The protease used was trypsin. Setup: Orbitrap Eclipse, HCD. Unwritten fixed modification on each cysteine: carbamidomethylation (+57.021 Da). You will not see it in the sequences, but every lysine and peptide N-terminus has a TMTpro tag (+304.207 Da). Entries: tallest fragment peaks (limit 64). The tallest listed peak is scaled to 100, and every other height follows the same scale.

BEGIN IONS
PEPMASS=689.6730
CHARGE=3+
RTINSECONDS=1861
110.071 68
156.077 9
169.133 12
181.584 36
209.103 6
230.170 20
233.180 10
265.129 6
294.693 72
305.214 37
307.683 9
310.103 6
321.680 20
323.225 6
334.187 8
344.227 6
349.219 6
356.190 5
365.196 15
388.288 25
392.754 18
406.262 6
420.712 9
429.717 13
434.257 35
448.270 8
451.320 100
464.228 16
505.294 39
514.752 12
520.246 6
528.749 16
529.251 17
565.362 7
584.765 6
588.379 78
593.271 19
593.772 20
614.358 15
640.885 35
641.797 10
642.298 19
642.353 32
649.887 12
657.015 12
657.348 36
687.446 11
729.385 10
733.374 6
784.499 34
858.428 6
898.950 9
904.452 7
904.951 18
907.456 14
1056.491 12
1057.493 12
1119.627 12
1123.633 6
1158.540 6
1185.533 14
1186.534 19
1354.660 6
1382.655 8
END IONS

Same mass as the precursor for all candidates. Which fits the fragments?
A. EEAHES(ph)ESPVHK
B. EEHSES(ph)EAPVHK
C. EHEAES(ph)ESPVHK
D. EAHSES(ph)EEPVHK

Final answer: D, EAHSES(ph)EEPVHK. Counting the matched b and y ions gives 8 for A, 8 for B, 8 for C and 15 for D.

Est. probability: 99%
Assignments:
451.320: y1
588.379: y2
294.693: y2 2+
110.071: Imm-H
505.294: b2
305.214: cleaved tag
434.257: b1
784.499: y4
642.353: b3
321.680: b3 2+
593.772: b8-H3PO4 2+ 13C
1186.534: b8-H3PO4 13C
593.271: b8-H3PO4 2+
392.754: y4 2+
529.251: b7-H3PO4 2+ 13C
464.228: b6-H3PO4 2+
528.749: b7-H3PO4 2+
614.358: a3
365.196: b4 2+
1185.533: b8-H3PO4
429.717: b5 2+
1057.493: b7-H3PO4 13C
1056.491: b7-H3PO4
657.015: precursor-H3PO4 3+
687.446: y3
641.797: b9-H3PO4 2+
729.385: b4
420.712: b5-H2O 2+
448.270: y5-H2O 2+
334.187: internal PVH
209.103: internal AH
858.428: b5
406.262: a1
344.227: y3 2+
356.190: b4-H2O 2+